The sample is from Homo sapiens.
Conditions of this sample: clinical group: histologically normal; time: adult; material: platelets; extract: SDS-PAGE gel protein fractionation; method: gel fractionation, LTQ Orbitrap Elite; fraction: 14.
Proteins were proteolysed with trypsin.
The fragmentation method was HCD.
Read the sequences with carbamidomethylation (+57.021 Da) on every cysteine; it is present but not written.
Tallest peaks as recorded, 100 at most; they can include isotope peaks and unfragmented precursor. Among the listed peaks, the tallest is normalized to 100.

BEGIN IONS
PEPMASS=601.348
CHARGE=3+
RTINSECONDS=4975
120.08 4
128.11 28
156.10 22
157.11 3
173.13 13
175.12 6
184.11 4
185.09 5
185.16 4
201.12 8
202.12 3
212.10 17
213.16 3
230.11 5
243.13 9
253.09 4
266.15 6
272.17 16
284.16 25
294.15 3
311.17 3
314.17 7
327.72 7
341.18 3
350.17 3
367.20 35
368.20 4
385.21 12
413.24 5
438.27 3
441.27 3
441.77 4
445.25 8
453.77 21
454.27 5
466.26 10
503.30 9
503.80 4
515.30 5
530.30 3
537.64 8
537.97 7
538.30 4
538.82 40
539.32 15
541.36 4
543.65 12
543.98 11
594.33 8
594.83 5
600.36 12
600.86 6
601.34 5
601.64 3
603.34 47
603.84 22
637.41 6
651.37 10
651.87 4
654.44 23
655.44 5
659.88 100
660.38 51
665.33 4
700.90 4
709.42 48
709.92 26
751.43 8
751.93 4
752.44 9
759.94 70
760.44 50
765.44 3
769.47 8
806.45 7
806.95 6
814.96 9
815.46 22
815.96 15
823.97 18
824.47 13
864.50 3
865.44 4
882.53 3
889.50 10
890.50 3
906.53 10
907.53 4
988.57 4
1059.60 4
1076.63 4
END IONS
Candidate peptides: {"(ac)-LQTVLEAVHDLLRPR": "very high, 99%"}
Mods: acetylation on the N-terminus | Theoretical neutral mass: 1801.0210 Da | Matched intensity: 88% | Species: Homo sapiens | Observed mass: 1801.022 Da | Residues the ladder does not order: L12-R13
Matched peaks: 175.12 (y1); 272.17 (y2); 541.36 (y4); 654.44 (y5); 327.72 (y5++); 769.47 (y6); 906.53 (y7); 453.77 (y7++); 503.30 (y8++); 1076.63 (y9); 538.82 (y9++); 603.34 (y10++); 659.88 (y11++); 709.42 (y12++); 759.94 (y13++); 823.97 (y14++); 156.10 (b1); 284.16 (b2); 385.21 (b3); 157.11 (y1-H2O); 637.41 (y5-NH3); 752.44 (y6-NH3); 889.50 (y7-NH3); 445.25 (y7-NH3++); 988.57 (y8-NH3); 1059.60 (y9-NH3); 530.30 (y9-NH3++); 594.33 (y10-H2O++); 651.37 (y11-NH3++); 700.90 (y12-NH3++); 751.43 (y13-NH3++); 814.96 (y14-H2O++); 815.46 (y14-NH3++); 266.15 (b2-H2O); 367.20 (b3-H2O); 466.26 (b4-H2O); 128.11 (a1); 173.13 (TV-CO internal); 185.16 (VL-CO internal); 201.12 (TV internal); 202.12 (QT-CO internal); 212.10 (QT-H2O internal); 213.16 (VL internal); 230.11 (QT internal); 243.13 (LE internal); 253.09 (HD internal); 314.17 (LEA internal); 413.24 (VLEA internal); 368.20 (b3-H2O 13C); 454.27 (y7++ 13C); 503.80 (y8++ 13C); 539.32 (y9++ 13C); 594.83 (y10-H2O++ 13C); 603.84 (y10++ 13C); 651.87 (y11-NH3++ 13C); 655.44 (y5 13C); 660.38 (y11++ 13C); 709.92 (y12++ 13C); 751.93 (y13-NH3++ 13C); 760.44 (y13++ 13C); 815.96 (y14-NH3++ 13C); 824.47 (y14++ 13C); 890.50 (y7-NH3 13C); 907.53 (y7 13C)